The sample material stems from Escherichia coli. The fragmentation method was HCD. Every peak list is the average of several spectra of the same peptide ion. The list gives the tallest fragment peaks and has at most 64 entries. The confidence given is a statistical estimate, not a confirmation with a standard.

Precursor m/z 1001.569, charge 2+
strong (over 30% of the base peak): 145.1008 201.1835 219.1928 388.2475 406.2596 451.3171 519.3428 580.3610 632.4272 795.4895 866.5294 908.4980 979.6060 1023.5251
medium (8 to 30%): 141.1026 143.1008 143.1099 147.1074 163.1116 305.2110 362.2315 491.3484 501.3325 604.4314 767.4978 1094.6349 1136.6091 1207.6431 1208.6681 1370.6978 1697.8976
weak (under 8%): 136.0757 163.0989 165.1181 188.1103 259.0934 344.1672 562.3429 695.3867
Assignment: (+304.21)-TLLYAIN(+0.98)GGVDEK(+304.21) (near certain, 99%)
Modified residues: an iTRAQ 8-plex tag on the N-terminus, deamidation on N7 and an iTRAQ 8-plex tag on K13
Monoisotopic mass: 2001.1244 Da
Bonds covered: 10 of 12
Protein: PFL-like enzyme TdcE (tdcE, P42632)
Organism: Escherichia coli
Residues the ladder does not order: G8-V10
Annotation: b3 632.43 | b2 519.34 | b5 866.53 | b1 406.26 | b4 795.49 | y6 908.50 | y7 1023.53 | y2 580.36 | y1 451.32 | b6 979.61 | whole tag 305.21 | b7 1094.63 | b2-H2O 501.33 | y10 1370.70 | y9 1207.64 | a3 604.43 | y8 1136.61 | a4 767.50 | a2 491.35 | immonium Y 136.08 | y2-H2O 562.34 | y3 695.39